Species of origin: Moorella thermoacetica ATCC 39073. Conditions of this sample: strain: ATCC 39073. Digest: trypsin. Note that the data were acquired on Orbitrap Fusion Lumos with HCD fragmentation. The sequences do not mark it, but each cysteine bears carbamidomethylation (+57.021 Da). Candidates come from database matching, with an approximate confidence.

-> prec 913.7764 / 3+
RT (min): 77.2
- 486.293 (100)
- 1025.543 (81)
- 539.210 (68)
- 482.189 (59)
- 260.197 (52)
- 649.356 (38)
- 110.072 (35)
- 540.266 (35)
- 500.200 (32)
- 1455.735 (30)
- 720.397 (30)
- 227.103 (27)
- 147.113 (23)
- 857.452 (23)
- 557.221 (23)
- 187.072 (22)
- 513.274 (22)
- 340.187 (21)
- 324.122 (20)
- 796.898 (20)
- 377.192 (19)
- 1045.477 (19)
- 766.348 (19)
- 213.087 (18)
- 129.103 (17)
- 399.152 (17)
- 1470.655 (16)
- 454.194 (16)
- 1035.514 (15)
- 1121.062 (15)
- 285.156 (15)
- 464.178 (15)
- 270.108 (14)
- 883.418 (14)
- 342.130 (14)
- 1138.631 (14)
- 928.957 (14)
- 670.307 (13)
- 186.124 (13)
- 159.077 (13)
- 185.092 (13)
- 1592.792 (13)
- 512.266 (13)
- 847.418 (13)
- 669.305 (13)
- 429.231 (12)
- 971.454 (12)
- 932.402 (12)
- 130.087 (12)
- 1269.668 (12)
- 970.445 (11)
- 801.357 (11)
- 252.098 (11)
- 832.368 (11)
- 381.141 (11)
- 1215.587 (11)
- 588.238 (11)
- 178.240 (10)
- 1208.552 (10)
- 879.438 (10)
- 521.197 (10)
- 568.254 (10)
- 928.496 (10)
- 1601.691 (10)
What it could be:
#1 (pyro)-QTEGTGINVYTHGEMLPAHAYPELK | 99%
PTMs: cyclisation to pyroglutamate on the N-terminus; Elemental formula: C122H183N31O39S; Calculated mass: 2738.3010 Da; Precursor mass error: +2.3 ppm; Matched intensity: 78%; Cleavages seen: 20 of 24; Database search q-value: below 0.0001; Measured neutral mass: 2738.307 Da; Residues the ladder does not order: Q1-T2, N8-V9, G13-E14, P22-E23
Explained peaks: 147.113 y1; 260.197 y2; 486.293 y4; 649.356 y5; 720.397 y6; 857.452 y7; 429.231 y7 2+; 928.496 y8; 1025.543 y9; 513.274 y9 2+; 1138.631 y10; 1269.668 y11; 1455.735 y13; 1592.792 y14; 796.898 y14 2+; 847.418 y15 2+; 928.957 y16 2+; 1035.514 y18 2+; 213.087 b2; 342.130 b3; 399.152 b4; 500.200 b5; 557.221 b6; 670.307 b7; 883.418 b9; 1470.655 b14; 1601.691 b15; 801.357 b15 2+; 129.103 y1-H2O; 130.087 y1-NH3; 324.122 b3-H2O; 381.141 b4-H2O; 482.189 b5-H2O; 539.210 b6-H2O; 185.092 a2; 159.077 internal GT; 187.072 internal EG; 227.103 internal PE; 285.156 internal GIN; 340.187 internal PEL; 377.192 internal PAHA; 110.072 H immonium